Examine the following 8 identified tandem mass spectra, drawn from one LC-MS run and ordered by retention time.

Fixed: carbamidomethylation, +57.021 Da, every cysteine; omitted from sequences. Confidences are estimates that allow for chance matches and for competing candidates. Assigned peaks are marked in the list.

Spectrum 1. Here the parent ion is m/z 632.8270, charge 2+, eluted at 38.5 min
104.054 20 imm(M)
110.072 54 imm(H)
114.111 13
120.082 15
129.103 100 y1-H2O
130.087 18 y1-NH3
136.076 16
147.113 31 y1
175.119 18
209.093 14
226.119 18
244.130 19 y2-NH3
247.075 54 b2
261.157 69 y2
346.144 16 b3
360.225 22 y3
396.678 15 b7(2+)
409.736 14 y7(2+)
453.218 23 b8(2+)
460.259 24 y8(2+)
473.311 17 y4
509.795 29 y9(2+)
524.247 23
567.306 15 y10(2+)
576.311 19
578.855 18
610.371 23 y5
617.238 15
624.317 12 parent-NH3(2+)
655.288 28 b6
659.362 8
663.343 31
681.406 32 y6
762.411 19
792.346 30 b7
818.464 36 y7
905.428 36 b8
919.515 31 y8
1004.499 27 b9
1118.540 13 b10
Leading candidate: MDVTHAHLVNK
Assignment confidence: confident, 99%
Chemical formula: C54H89N17O16S | Theoretical neutral mass: 1263.6394 Da

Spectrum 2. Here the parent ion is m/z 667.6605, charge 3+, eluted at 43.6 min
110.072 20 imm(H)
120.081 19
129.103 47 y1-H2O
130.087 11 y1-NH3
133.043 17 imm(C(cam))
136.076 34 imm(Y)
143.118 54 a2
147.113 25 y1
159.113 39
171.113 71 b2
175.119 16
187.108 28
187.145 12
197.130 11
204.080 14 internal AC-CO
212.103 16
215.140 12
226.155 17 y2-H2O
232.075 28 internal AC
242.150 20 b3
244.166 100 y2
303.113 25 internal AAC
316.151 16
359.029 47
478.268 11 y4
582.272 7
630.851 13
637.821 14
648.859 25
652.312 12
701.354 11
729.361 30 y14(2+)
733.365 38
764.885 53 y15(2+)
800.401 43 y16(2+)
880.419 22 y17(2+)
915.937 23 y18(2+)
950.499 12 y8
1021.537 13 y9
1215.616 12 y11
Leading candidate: VAACAAGGQGHAMIVEAYPK
Assignment confidence: confident, 99%
Chemical formula: C86H137N25O26S2 | Theoretical neutral mass: 1999.9608 Da

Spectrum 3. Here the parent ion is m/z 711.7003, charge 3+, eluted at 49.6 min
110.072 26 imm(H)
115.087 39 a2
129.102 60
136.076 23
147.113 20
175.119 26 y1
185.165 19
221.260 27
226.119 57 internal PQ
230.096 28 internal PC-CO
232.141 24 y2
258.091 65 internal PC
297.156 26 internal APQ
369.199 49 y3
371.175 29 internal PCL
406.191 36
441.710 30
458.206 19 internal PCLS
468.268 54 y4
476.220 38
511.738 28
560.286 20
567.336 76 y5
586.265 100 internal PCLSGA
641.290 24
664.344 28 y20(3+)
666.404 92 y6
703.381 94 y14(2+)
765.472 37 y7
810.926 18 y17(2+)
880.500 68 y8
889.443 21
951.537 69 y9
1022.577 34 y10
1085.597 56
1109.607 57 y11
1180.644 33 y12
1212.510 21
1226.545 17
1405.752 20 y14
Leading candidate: AAPCLSGAPQASAADVVVVHGR
Assignment confidence: confident, 99%
Chemical formula: C90H149N29O29S | Theoretical neutral mass: 2132.0797 Da

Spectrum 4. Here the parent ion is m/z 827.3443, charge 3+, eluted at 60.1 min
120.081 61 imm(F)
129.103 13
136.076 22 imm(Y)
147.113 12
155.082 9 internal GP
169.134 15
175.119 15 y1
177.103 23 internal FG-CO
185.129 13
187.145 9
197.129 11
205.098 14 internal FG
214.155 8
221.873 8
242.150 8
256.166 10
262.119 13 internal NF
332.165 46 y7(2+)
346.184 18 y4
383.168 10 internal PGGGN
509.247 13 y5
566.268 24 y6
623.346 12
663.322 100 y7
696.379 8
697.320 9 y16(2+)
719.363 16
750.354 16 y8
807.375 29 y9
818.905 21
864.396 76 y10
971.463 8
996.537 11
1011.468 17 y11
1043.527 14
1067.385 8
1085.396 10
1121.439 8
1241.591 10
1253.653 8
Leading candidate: (+42.01)-FGDGYNGYGGGPGGGNFGGSPGYGGGR
Assignment confidence: probable, 90%
Chemical formula: C108H142N32O37 | Theoretical neutral mass: 2479.0214 Da

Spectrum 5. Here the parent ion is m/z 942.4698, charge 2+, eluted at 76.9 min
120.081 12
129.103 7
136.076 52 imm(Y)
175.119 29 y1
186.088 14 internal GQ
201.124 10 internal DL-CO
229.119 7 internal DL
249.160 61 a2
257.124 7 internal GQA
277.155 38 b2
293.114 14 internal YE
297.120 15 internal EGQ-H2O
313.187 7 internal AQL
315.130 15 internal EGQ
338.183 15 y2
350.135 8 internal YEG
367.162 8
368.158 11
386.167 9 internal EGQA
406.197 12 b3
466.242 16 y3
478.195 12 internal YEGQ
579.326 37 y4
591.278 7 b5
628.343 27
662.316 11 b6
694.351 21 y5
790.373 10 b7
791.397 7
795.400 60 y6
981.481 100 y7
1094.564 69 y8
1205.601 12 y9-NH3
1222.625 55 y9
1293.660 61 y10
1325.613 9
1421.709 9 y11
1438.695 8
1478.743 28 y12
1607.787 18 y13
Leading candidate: IYEGQAQLWTDLQYR
Assignment confidence: confident, 99%
Chemical formula: C86H126N22O26 | Theoretical neutral mass: 1882.9214 Da

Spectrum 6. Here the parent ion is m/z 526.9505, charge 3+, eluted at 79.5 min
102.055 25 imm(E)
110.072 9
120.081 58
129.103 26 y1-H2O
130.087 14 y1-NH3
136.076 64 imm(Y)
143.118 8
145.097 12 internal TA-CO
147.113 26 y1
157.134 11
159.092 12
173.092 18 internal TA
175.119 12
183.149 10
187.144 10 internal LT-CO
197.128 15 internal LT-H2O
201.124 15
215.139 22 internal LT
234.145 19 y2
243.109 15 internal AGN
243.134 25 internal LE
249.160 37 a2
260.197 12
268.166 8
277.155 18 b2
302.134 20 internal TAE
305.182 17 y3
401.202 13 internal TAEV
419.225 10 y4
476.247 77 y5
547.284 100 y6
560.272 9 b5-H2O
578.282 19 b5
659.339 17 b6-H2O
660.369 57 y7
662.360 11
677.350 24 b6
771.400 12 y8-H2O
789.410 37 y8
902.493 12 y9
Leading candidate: YLTAEVLELAGNASK
Assignment confidence: confident, 99%
Chemical formula: C70H115N17O24 | Theoretical neutral mass: 1577.8301 Da

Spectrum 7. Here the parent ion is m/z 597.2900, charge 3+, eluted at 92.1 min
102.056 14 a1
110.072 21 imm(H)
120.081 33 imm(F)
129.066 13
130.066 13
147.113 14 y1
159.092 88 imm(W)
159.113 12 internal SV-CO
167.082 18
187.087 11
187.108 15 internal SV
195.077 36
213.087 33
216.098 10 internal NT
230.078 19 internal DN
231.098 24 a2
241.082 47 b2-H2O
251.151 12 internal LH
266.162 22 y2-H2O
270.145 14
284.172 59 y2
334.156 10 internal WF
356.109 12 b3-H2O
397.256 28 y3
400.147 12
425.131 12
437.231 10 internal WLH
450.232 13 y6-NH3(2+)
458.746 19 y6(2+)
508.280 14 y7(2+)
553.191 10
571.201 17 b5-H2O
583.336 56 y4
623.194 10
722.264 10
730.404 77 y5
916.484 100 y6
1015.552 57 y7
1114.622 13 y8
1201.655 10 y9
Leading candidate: EEDNTSVVWFWLHK
Assignment confidence: confident, 99%
Chemical formula: C84H116N20O24 | Theoretical neutral mass: 1788.8471 Da

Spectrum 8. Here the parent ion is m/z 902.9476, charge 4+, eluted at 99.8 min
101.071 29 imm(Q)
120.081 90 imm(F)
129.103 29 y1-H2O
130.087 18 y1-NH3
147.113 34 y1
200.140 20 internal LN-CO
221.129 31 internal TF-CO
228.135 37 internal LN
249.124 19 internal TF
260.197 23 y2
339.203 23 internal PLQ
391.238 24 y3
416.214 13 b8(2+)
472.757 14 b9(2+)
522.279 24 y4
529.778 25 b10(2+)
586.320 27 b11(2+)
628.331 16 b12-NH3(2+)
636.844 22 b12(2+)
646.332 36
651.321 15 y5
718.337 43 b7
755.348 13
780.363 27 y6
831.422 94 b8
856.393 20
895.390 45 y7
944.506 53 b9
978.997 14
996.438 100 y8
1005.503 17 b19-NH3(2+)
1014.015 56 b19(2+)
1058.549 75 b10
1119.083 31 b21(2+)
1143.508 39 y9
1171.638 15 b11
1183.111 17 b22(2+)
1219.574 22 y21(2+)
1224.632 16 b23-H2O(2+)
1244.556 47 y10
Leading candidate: KSSQSEALLNITNN(+0.98)GIHFAPLQTFTDEEMMIK
Assignment confidence: probable, 85%
Other possibilities: KSSQSEALLNITN(+0.98)NGIHFAPLQTFTDEEMMIK [unlikely, 15%]
Chemical formula: C157H250N40O53S2 | Theoretical neutral mass: 3607.7538 Da

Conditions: The sample was prepared from Homo sapiens. Experimental condition: material: kidney tissue; method: LC-MS/MS, Q Exactive HF. Peptide fragmentation: HCD.